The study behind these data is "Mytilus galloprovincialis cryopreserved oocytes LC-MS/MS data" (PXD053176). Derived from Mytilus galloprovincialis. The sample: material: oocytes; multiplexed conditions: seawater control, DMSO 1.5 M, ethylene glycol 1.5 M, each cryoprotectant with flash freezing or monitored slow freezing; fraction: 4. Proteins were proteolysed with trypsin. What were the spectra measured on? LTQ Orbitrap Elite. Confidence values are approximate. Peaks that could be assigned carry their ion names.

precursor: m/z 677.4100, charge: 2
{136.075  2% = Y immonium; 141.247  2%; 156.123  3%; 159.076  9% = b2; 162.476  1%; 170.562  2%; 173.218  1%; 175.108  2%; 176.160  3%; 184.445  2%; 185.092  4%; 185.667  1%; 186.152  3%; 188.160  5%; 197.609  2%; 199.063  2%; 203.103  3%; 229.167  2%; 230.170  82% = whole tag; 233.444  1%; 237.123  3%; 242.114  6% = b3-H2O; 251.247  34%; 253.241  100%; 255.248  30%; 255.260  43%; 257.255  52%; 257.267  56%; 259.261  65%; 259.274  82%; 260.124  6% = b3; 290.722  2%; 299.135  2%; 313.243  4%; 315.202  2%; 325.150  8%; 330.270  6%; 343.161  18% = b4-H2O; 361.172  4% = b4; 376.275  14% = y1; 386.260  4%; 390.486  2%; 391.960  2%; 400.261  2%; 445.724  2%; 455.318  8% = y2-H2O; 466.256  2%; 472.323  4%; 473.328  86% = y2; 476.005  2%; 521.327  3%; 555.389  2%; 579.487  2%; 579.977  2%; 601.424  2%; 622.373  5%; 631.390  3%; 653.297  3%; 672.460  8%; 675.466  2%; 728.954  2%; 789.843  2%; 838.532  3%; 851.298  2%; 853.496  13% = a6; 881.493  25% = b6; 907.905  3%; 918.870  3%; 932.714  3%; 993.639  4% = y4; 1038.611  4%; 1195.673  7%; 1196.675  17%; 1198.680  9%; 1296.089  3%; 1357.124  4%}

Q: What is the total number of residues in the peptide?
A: Its length is 8 residues.

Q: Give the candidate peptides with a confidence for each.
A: SATTYK[+229.1629]PK[+229.1629] - 0.98